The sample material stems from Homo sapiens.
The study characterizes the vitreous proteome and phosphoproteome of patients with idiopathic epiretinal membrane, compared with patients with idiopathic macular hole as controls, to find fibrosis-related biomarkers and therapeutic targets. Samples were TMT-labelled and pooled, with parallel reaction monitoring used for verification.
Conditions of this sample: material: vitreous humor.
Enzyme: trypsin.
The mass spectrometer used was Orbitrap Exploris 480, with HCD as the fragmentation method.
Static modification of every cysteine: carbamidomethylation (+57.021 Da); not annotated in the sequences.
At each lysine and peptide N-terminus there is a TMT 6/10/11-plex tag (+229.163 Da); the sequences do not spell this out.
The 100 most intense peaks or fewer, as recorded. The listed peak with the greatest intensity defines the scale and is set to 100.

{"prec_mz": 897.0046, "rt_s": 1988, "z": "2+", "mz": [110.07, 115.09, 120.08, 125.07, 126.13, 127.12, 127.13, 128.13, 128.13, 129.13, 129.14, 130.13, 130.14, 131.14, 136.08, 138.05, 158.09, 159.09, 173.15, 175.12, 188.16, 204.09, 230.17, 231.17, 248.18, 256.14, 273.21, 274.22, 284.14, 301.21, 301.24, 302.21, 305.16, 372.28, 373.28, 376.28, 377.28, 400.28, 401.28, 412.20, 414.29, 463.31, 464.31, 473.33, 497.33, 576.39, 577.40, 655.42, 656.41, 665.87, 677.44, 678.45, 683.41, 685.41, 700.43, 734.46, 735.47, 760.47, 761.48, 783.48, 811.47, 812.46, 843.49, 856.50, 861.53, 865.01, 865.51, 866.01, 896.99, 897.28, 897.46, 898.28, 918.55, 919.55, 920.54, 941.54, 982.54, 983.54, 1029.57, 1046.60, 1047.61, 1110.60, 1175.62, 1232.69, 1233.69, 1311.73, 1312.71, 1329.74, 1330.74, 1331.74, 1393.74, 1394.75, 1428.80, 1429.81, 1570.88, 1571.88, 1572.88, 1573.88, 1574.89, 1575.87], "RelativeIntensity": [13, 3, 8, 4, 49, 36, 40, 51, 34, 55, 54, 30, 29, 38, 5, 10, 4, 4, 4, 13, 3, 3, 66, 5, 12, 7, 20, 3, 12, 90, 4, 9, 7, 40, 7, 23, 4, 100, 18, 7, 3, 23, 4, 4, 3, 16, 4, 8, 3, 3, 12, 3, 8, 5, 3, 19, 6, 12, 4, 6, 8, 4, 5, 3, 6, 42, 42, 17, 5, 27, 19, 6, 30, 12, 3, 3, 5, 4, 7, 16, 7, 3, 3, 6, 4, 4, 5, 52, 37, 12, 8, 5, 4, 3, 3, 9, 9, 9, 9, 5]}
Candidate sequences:
1. AVPWQGTM(+15.99)TLSK, firm, 99%
Mods: oxidation on M8; Chemical formula: C75[13C]8H135N17[15N]2O22S; Error: -0.7 ppm; Matched intensity: 81%; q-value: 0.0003; Source protein: Cystatin-C (CST3, P01034); Precursor neutral mass: 1791.995 Da; Cleavage: one end was not made by the enzyme; Order not fixed by the main ion series: G6-M8
Fragment matches:
m/z 376.28: y1+
m/z 463.31: y2+
m/z 576.39: y3+
m/z 677.44: y4+
m/z 982.54: y7+
m/z 1110.60: y8+
m/z 1393.74: y10+
m/z 301.21: b1+
m/z 400.28: b2+
m/z 497.33: b3+
m/z 683.41: b4+
m/z 811.47: b5+
m/z 760.47: y5-CH4SO+
m/z 861.53: y6-CH4SO+
m/z 918.55: y7-CH4SO+
m/z 1046.60: y8-CH4SO+
m/z 1232.69: y9-CH4SO+
m/z 1329.74: y10-CH4SO+
m/z 1428.80: y11-CH4SO+
m/z 273.21: a1+
m/z 372.28: a2+
m/z 655.42: a4+
m/z 865.01: parent-CH4SO++
m/z 256.14: internal PW-CO
m/z 284.14: internal PW
m/z 412.20: internal PWQ
m/z 159.09: immonium W
m/z 230.17: cleaved tag
m/z 126.13: tag reporter
m/z 127.12: tag reporter
m/z 127.13: tag reporter
m/z 128.13: tag reporter
m/z 128.13: tag reporter
m/z 129.13: tag reporter
m/z 129.14: tag reporter
m/z 130.13: tag reporter
m/z 130.14: tag reporter
m/z 131.14: tag reporter
m/z 231.17: cleaved tag 13C
m/z 274.22: a1+ 13C
m/z 302.21: b1+ 13C
m/z 373.28: a2+ 13C
m/z 377.28: y1+ 13C
m/z 401.28: b2+ 13C
m/z 464.31: y2+ 13C
m/z 577.40: y3+ 13C
m/z 678.45: y4+ 13C
m/z 761.48: y5-CH4SO+ 13C
m/z 865.51: parent-CH4SO++ 13C
m/z 866.01: parent-CH4SO++ 13C2
m/z 919.55: y7-CH4SO+ 13C
m/z 983.54: y7+ 13C
m/z 1047.61: y8-CH4SO+ 13C
m/z 1233.69: y9-CH4SO+ 13C
m/z 1330.74: y10-CH4SO+ 13C
m/z 1331.74: y10-CH4SO+ 13C2
m/z 1394.75: y10+ 13C
m/z 1429.81: y11-CH4SO+ 13C